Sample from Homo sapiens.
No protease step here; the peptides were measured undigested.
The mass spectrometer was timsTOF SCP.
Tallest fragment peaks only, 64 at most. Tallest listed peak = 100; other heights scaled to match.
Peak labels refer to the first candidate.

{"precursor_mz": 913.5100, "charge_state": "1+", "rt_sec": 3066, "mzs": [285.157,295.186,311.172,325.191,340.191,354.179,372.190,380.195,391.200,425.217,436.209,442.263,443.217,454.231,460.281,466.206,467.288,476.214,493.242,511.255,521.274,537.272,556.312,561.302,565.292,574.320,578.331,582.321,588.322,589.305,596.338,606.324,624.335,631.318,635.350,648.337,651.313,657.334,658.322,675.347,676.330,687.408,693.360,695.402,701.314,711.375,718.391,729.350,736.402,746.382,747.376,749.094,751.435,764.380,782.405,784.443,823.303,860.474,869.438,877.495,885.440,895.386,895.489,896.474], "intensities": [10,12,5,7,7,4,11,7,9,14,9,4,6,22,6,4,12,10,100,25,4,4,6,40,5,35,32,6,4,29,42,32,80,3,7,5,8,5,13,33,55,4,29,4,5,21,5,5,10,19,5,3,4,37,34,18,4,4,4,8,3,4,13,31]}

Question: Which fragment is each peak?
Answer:
* 460.281 = y5+
* 574.320 = y6+
* 687.408 = y7+
* 784.443 = y8+
* 340.191 = b3+
* 454.231 = b4+
* 511.255 = b5+
* 624.335 = b6+
* 711.375 = b7+
* 782.405 = b8+
* 442.263 = y5-H2O+
* 556.312 = y6-H2O+
* 436.209 = b4-H2O+
* 493.242 = b5-H2O+
* 606.324 = b6-H2O+
* 693.360 = b7-H2O+
* 764.380 = b8-H2O+
* 596.338 = a6+
* 895.489 = prec-H2O+
* 896.474 = prec-NH3+
* 285.157 = ING internal
* 325.191 = PIN internal
* 372.190 = NGLS internal
* 582.321 = PINGLS internal

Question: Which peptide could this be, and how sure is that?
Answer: EPINGLSAL (almost certain, 99%)

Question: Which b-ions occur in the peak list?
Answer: b3, b4, b5, b6, b7 and b8.